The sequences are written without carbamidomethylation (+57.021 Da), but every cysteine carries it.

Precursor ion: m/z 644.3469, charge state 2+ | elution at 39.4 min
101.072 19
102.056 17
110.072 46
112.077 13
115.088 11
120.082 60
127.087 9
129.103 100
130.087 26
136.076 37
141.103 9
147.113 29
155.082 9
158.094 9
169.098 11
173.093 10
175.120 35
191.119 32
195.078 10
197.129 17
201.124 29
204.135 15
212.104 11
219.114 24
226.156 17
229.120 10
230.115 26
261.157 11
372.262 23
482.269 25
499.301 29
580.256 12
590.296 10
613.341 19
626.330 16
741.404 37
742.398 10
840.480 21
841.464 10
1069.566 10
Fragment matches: [(120.082, "immonium F"), (741.404, "y6"), (175.120, "y1"), (191.119, "a2"), (499.301, "y4"), (482.269, "y4-NH3"), (219.114, "b2"), (840.480, "y7"), (613.341, "y5"), (101.072, "immonium Q"), (158.094, "y1-NH3")]
Best candidate: AFTQVQNPNIR
Probability: 99%
Chemical formula: C56H90N18O17; Mass error: +4.7 ppm; Intensity explained: 35%; Cleavages seen: 6 of 10; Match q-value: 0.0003; Order not shown by the fragments: A1-F2, T3-Q4, P8-I10

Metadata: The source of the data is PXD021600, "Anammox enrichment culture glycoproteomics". Species listed for the study: Candidatus Kuenenia stuttgartensis and Candidatus Brocadia sapporoensis. Conditions of this sample: material: enrichment culture biomass. For digestion, trypsin was used. The spectra come from Q Exactive, and fragmentation was by HCD.